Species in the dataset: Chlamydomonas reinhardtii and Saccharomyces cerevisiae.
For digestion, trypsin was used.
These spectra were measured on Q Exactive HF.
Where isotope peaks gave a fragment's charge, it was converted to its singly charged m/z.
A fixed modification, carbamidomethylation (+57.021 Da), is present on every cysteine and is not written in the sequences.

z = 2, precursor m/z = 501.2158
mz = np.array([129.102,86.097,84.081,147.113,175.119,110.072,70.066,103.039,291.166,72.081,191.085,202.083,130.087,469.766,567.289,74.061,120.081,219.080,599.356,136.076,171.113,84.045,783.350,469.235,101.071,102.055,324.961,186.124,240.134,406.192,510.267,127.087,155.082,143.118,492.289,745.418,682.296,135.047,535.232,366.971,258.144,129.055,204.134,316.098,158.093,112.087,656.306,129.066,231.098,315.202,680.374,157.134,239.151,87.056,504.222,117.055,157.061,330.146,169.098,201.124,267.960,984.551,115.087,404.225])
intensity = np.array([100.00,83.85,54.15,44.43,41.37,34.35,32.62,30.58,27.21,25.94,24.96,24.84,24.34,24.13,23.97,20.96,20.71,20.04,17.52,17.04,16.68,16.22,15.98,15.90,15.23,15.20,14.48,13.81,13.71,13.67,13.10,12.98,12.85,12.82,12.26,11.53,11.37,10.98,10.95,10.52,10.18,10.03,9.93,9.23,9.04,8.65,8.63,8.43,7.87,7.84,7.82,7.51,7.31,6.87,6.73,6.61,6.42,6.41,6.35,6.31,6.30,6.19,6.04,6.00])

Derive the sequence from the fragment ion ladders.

Given a precursor m/z of 501.2158 and a charge of 2+, the neutral mass equals 1000.417 Da.

y series, reading in from the C-terminus, initial value water plus a proton (19.018):
y1 147.113: +128.095 = K
y2 204.134: +57.021 = G
y3 291.166: +87.032 = S
y4 406.192: +115.026 = D
y5 535.232: +129.040 = E
y6 682.296: +147.064 = F
y7 783.350: +101.054 = T
Beyond the last y ion, up to the whole peptide (MH+): 218.07 = possibly A + M(+15.99), or M + S

That gives <gap 218.07>TFEDSGK; these steps do not settle the rest.

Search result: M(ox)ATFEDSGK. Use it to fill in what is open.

218.07: M(ox)A, 218.073 by calculation
Whole peptide: calculated 1000.417 Da, measured 1000.417.

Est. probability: 99%
Identified fragments: y1-H2O 129.10 | imm. K-NH3 84.08 | y1 147.11 | y3 291.17 | a2 191.09 | y1-NH3 130.09 | imm. T 74.06 | imm. F 120.08 | b2 219.08 | imm. E-H2O 84.05 | y7 783.35 | imm. E 102.06 | y2-H2O 186.12 | y4 406.19 | b2-CH4SO 155.08 | y6 682.30 | y5 535.23 | y2 204.13